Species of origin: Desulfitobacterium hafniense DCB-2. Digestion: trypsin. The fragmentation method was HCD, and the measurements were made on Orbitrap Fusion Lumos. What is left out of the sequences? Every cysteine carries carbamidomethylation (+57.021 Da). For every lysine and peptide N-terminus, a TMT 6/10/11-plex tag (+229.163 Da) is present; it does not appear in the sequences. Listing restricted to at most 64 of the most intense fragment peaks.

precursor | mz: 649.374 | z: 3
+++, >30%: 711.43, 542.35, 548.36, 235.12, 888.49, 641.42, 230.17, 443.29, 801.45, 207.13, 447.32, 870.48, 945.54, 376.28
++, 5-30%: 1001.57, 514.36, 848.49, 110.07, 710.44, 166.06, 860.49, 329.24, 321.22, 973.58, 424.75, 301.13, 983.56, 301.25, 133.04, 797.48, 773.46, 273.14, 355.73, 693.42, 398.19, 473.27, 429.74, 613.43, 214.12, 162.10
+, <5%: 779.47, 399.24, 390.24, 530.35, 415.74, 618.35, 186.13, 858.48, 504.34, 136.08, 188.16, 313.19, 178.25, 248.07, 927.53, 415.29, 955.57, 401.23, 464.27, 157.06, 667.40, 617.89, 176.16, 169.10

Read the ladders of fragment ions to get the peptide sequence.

Precursor (3+) at m/z 649.374: neutral mass 1945.100 Da.

Series: y; read from: C-terminus; start: water plus a proton (19.018):
y1 376.28: +357.26 = K(+229.16)
y2 447.32: +71.04 = A
y3 548.36: +101.04 = T
y4 711.43: +163.07 = Y
y5 848.49: +137.06 = H
y6 945.54: +97.05 = P
End of the y ladder to MH+: 1000.57 = residues not identified by this step

Take a proton (1.007) as the start and read the b series from the N-terminus:
b1 329.24: +328.23 = V with the terminal +229.16
b2 443.29: +114.05 = N
b3 542.35: +99.06 = V
b4 641.42: +99.07 = V
b5 801.45: +160.03 = C(+57.02)
b6 888.49: +87.04 = S
b7 1001.57: +113.08 = L/I

Sequence matched: VNVVCSLPHYTAK (theoretical mass 1945.086 Da). The mass differences alone cannot distinguish L from I.

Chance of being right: 99%
Fragment matches: y1 +K 376.28; y2 +A 447.32; y3 +T 548.36; y4 +Y 711.43; y5 +H 848.49; y5²⁺ 424.75; y6 +P 945.54; y6²⁺ 473.27; b1 +V 329.24; b2 +N 443.29; b3 +V 542.35; b4 +V 641.42; b5 +C 801.45; b6 +S 888.49; b7 +L 1001.57; b9²⁺ +PH 618.35; y3-H2O 530.35; y4-H2O 693.42; y5-H2O²⁺ 415.74; y6-H2O 927.53; y6-H2O²⁺ 464.27; b6-H2O 870.48; b7-H2O 983.56; a1 301.25; a2 415.29; a3 514.36; a4 613.43; a5 773.46; a6 860.49; a7 973.58; internal-NV-CO 186.13; internal-PH-CO 207.13; internal-NV 214.12; internal-PH 235.12; internal-CS 248.07; internal-HY-CO 273.14; internal-HY 301.13; internal-NVV 313.19; internal-PHY 398.19; Imm-H 110.07; Imm-C(cam) 133.04; Imm-Y 136.08; intact tag 230.17